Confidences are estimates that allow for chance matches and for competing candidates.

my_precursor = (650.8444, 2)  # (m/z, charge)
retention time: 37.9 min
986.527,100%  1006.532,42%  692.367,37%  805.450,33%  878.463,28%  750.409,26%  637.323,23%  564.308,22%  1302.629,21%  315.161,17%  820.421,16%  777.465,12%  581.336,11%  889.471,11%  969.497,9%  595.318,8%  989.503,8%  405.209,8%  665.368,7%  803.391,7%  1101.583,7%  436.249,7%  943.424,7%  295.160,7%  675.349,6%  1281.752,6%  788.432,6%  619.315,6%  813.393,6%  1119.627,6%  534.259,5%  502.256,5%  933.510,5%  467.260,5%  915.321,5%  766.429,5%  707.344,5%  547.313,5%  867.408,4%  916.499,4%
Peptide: SVQPPQLQQLY
Assignment confidence: secure, 99%
Error: -6.2 ppm; Explained intensity: 68%; Bond coverage: 7 of 10; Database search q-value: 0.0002; Protein: Transcription factor PU.1 (SPI1, P17947)
Labelled peaks: {"986.527": "y8", "1006.532": "b9", "692.367": "internal-PPQLQQ", "878.463": "b8", "750.409": "b7", "637.323": "b6", "564.308": "internal-PPQLQ", "315.161": "b3", "889.471": "y7", "969.497": "y8-NH3", "595.318": "internal-PQLQQ", "989.503": "b9-NH3", "405.209": "y3-H2O", "1101.583": "b10-H2O", "436.249": "internal-PPQL", "295.160": "y2", "619.315": "b6-H2O", "1119.627": "b10", "534.259": "y4-NH3", "467.260": "internal-PQLQ"}

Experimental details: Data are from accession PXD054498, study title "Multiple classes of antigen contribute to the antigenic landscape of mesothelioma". Source species: Homo sapiens. Sample conditions: material: pleural effusion cells; clinical group: epithelioid malignant pleural mesothelioma; extract: HLA class I peptides (W6/32 immunoprecipitation). The peptides under study were measured in the absence of a protease digestion step. Acquired on Bruker Daltonics timsTOF series.